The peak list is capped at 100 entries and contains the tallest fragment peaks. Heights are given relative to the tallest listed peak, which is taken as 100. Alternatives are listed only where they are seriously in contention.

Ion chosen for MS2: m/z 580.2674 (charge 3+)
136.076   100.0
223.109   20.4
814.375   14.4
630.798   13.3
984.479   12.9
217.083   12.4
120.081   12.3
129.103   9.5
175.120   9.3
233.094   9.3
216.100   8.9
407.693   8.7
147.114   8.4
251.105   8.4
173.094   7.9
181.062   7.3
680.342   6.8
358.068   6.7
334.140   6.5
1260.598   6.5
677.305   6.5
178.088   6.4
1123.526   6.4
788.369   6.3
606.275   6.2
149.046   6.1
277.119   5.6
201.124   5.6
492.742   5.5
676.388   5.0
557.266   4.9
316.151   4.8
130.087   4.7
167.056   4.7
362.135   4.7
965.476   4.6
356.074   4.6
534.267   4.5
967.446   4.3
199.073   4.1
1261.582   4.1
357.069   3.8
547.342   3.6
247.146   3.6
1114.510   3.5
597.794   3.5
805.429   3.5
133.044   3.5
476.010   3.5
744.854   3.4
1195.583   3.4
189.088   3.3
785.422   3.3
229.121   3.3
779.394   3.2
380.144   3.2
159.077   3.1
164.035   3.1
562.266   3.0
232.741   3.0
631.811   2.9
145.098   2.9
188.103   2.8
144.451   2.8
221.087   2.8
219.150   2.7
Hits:
* YSEVFEGIHATDNEK	99%
Chemical formula: C76H111N19O28 | Calculated mass: 1737.7846 Da | Bonds covered: 10 of 14 | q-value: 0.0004 | Stretches of unproven order: G7-I8, T11-E14
Fragment ions:
120.08 → immonium F
129.10 → y1-H2O
130.09 → y1-NH3
136.08 → immonium Y
145.10 → internal AT-CO
147.11 → y1
173.09 → internal AT
189.09 → internal SE-CO
199.07 → internal SE-H2O
201.12 → internal EV-CO
217.08 → internal SE
219.15 → internal VF-CO
223.11 → a2
229.12 → internal EV
233.09 → b2-H2O
247.15 → internal VF
251.11 → b2
277.12 → internal FE
316.15 → internal SEV
334.14 → internal FEG
362.14 → b3-H2O
380.14 → b3
407.69 → y7++
492.74 → y9++
557.27 → y10++
606.28 → y5
630.80 → y11++
677.31 → y6
680.34 → y12++
744.85 → y13++
788.37 → y14++
814.38 → y7
967.45 → y9-NH3
984.48 → y9
1260.60 → y11

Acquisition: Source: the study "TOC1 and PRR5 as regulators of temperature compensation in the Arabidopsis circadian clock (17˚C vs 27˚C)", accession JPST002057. Organism of origin: Arabidopsis thaliana. Digestion of the proteins employed trypsin. Acquisition details: instrument Orbitrap Exploris 480, fragmentation HCD.